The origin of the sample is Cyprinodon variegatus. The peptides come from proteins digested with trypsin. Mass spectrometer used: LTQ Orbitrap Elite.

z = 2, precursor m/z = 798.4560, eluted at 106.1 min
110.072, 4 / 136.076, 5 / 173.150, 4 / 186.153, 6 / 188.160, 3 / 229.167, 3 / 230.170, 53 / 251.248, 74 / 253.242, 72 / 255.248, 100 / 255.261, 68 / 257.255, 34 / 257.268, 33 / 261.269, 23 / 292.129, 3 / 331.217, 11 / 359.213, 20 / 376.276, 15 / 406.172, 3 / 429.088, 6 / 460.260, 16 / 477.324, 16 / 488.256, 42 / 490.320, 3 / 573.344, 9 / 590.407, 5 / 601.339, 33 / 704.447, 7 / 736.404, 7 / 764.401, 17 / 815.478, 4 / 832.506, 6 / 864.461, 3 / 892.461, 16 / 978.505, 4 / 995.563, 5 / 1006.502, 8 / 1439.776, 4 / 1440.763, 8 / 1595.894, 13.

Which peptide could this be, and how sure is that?
(tmt)-EELYQNLTK(tmt)
Chance of being right: 0.99

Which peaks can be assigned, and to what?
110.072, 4 [?] / 136.076, 5 [imm Y] / 173.150, 4 [?] / 186.153, 6 [?] / 188.160, 3 [?] / 229.167, 3 [?] / 230.170, 53 [cleaved tag] / 251.248, 74 [?] / 253.242, 72 [?] / 255.248, 100 [?] / 255.261, 68 [?] / 257.255, 34 [?] / 257.268, 33 [?] / 261.269, 23 [?] / 292.129, 3 [?] / 331.217, 11 [a1] / 359.213, 20 [b1] / 376.276, 15 [y1] / 406.172, 3 [internal YQN] / 429.088, 6 [?] / 460.260, 16 [a2] / 477.324, 16 [y2] / 488.256, 42 [b2] / 490.320, 3 [?] / 573.344, 9 [a3] / 590.407, 5 [y3] / 601.339, 33 [b3] / 704.447, 7 [y4] / 736.404, 7 [a4] / 764.401, 17 [b4] / 815.478, 4 [y5-NH3] / 832.506, 6 [y5] / 864.461, 3 [a5] / 892.461, 16 [b5] / 978.505, 4 [a6] / 995.563, 5 [y6] / 1006.502, 8 [b6] / 1439.776, 4 [?] / 1440.763, 8 [?] / 1595.894, 13 [parent].

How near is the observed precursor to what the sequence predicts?
From the calculated m/z, 798.4559, an error of +0.1 ppm follows.

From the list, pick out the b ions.
b1, b2, b3, b4, b5 and b6.

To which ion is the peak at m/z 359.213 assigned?
m/z 359.213 is b1: the first residue (E), charge 1+.

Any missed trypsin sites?
Count: 0.